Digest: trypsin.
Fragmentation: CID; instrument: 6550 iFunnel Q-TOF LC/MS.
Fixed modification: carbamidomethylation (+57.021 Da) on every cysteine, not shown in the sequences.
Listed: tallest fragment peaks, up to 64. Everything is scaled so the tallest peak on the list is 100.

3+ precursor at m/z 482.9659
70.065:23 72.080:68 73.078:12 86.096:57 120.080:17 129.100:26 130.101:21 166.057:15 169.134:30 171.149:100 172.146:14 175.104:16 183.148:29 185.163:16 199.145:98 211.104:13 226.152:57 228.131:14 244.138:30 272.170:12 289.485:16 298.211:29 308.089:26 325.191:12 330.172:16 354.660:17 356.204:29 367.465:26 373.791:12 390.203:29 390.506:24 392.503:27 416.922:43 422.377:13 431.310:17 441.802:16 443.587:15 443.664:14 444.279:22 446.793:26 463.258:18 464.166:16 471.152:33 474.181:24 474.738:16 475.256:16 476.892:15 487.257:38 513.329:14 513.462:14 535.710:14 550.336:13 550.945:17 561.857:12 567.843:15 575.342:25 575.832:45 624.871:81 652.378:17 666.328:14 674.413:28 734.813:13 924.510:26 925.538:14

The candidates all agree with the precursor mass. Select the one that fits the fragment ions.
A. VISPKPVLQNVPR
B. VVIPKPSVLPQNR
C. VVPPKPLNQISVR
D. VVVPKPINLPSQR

D, VVVPKPINLPSQR.

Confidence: almost certain, 99%
Fragment annotation: immonium P 70.065 | immonium V 72.080 | immonium L/I 86.096 | a2 171.149 | b2 199.145 | y4²⁺ 244.138 | b3 298.211 | y3 390.203 | y4 487.257 | internal-PKPIN 550.336 | y10²⁺ 575.342 | y11²⁺ 624.871 | y12²⁺ 674.413 | y8 924.510